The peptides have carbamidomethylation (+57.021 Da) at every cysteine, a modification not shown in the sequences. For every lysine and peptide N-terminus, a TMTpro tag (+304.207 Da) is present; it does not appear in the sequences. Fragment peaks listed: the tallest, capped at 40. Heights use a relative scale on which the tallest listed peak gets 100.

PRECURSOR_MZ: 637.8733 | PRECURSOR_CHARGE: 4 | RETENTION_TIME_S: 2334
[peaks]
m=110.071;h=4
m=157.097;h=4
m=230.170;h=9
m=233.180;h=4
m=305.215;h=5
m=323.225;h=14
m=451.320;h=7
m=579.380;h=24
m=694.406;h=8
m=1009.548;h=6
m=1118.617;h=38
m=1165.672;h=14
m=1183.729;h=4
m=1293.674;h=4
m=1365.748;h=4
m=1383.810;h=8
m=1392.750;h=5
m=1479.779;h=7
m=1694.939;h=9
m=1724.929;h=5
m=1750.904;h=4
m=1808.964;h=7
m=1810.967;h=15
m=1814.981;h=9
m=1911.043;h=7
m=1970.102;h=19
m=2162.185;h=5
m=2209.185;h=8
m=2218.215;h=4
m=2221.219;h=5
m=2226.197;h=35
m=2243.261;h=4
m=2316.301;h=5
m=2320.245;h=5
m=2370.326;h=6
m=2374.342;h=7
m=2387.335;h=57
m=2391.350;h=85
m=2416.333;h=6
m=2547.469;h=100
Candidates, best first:
1) KSPEN[Deamidated]AEGKDGAK (0.95)
Modified residues: deamidation on N5; Formula: C86[13C]28H190N20[15N]8O35; Monoisotopic mass: 2547.4651 Da; Precursor error: -0.4 ppm; Matched intensity: 17%; Backbone bonds with an ion: 6 of 12; From protein: High mobility group nucleosome-binding domain-containing protein 3 (Hmgn3, Q66H40); Protein's organism: Rattus norvegicus; Observed mass: 2547.464 Da
Fragment assignments:
* 305.215 = cleaved tag
* 451.320 = y1
* 579.380 = y3
* 694.406 = y4
* 1165.672 = b5
* 1183.729 = y6
* 1365.748 = b7
* 1383.810 = y8
* 1724.929 = y11
* 1970.102 = b10

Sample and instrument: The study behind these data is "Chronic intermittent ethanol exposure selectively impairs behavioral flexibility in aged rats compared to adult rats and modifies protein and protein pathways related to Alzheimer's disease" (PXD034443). The sample comes from Rattus norvegicus. Recorded for this sample: material: hippocampus; time: young adult (8 weeks old at start); tmt mix: ethanol gavage and water gavage rats; fraction: 4. Digestion was done with trypsin. The instrument used was Q Exactive HF.